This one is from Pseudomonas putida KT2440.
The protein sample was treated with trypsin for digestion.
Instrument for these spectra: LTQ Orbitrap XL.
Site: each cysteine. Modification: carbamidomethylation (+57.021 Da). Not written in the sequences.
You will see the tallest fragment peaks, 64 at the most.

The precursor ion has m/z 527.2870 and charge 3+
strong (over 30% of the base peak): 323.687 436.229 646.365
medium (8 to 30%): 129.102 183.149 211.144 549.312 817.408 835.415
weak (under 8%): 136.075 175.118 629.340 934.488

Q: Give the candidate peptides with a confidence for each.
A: VKLYEDSVPLFNR
Assignment confidence: 90%
Other contenders: nothing close

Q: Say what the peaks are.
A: 175.118: y1, 436.229: y3, 549.312: y4, 646.365: y5, 323.687: y5++, 835.415: b7, 934.488: b8, 629.340: y5-NH3, 211.144: b2-NH3, 817.408: b7-H2O, 136.075: imm. Y

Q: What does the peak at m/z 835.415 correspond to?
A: For m/z 835.415, the assignment is b7: the first 7 residues (VKLYEDS), charge 1+.

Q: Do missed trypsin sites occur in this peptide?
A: The number of missed sites is 1: after K2.

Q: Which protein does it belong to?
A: Ribonuclease E (rne, Q88LM4), residues 253 to 265.